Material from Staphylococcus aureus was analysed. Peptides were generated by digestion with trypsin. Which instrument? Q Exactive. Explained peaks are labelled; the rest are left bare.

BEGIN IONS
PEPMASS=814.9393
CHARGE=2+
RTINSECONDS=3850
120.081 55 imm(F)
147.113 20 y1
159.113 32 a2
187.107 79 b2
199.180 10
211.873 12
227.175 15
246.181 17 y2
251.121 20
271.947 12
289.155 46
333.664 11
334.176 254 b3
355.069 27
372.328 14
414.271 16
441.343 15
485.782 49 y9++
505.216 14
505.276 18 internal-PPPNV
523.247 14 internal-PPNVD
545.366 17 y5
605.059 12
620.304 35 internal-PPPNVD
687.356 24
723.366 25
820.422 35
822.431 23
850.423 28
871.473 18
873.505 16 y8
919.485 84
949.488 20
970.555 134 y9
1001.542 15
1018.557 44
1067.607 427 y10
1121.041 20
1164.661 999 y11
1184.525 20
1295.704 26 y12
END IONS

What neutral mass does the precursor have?
1627.864 Da. Working: subtract the proton mass 1.00728 from the m/z, then multiply by 2.

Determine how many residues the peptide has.
Peptide length = 15 residues.

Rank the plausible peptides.
1) SVFMPPPNVDSIVVK (high, 99%)

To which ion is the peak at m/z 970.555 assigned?
m/z 970.555 = y9; the last 9 residues (PNVDSIVVK), charge 1+.

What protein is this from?
Ribosomal RNA small subunit methyltransferase A (rsmA, Q932G1), residues 195 to 209.